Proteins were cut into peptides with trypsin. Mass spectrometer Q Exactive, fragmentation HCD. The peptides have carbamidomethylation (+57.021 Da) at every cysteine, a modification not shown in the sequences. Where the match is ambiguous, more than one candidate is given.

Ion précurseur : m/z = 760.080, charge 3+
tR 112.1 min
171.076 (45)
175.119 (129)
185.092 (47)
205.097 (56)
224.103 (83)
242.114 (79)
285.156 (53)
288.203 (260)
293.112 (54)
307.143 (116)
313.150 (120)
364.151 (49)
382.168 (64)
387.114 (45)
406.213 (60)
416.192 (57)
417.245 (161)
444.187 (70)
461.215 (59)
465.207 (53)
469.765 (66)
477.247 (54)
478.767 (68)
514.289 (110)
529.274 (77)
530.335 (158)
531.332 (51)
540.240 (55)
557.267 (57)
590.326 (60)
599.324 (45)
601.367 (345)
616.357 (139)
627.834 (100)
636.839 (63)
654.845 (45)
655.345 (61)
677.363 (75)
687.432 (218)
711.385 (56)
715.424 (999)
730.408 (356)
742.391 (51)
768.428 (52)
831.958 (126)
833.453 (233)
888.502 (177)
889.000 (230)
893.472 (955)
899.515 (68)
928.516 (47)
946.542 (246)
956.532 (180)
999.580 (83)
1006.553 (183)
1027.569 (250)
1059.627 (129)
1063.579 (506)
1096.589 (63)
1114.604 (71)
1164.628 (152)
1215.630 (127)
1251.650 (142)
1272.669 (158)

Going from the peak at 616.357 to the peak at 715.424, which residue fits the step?
A residue mass of 99.068, that of valine (V), matches the observed gap of 99.067.

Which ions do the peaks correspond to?
y(1) +R: 175.12
y(2) +L: 288.20
y(3) +E: 417.25
y(5) +AL: 601.37
y(6) +E: 730.41
y(7) +Y: 893.47
y(8) +I: 1006.55
y(9) +G: 1063.58
y(10) +T: 1164.63
y(11) +S: 1251.65
b(6): 616.36
b(7) +V: 715.42
b(9) +PS: 899.52
b(10) +G: 956.53
b(10)^2: 478.77
b(11) +A: 1027.57
b(11)^2: 514.29
b(12) +S: 1114.60
b(14) +TG: 1272.67
b(14)^2: 636.84
b(6)-17: 599.32
b(10)-18^2: 469.77
b(12)-18: 1096.59
b(14)-18^2: 627.83
a(7): 687.43
a(11): 999.58
int PS: 185.09
int PSG-18: 224.10
int PSG: 242.11
int YE: 293.11
int PSGA: 313.15
int YEA: 364.15

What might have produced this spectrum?
GLFRAAVPSGASTGIYEALELR
Est. probability: 0.99
Further peaks fit a co-eluting peptide: FGANAILGVSLAVCK [z=2] - b(2) 205.10, y(2) 307.14, y(3) 406.21, b(5) 461.22, y(4) 477.25, y(6) 677.36, y(8) 833.45, y(9) 946.54, y(10) 1059.63